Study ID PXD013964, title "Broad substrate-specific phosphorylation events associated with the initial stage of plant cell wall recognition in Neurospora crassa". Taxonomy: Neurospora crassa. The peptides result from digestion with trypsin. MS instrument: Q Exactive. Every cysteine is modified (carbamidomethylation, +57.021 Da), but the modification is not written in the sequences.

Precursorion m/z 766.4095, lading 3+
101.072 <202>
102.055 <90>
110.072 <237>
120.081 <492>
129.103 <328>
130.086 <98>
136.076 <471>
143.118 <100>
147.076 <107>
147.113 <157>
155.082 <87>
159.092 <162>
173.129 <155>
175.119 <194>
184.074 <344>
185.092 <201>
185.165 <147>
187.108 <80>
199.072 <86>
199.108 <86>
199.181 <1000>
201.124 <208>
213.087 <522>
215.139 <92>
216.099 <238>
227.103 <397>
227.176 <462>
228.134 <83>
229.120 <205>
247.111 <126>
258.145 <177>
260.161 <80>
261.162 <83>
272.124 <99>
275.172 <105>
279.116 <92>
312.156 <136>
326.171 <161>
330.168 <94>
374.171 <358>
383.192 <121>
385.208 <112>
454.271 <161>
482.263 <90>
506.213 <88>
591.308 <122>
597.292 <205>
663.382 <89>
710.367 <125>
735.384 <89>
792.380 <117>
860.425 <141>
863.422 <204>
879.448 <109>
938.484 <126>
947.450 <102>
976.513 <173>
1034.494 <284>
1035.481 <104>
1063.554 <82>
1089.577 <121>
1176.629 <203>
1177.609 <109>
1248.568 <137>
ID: ILPDLGVDLLDVSSGGNNKDQK (fairly high, 90%)
Elemental formula: C98H165N27O36
Explained intensity: 33%
Bonds covered: 6 of 21
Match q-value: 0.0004
Source protein: NADPH dehydrogenase (mig-2, Q7SF03)
Observed mass: 2296.207 Da
Fragment annotation: 101.072 [imm. Q], 129.103 [y1-18], 130.086 [y1-17], 147.113 [y1], 199.181 [a2], 227.176 [b2], 258.145 [y2-17], 272.124 [internal-GVD], 275.172 [y2], 326.171 [internal-LPD], 383.192 [internal-PDLG], 385.208 [internal-DLGV], 482.263 [internal-PDLGV], 597.292 [internal-PDLGVD], 860.425 [y8], 947.450 [y9], 1034.494 [y10]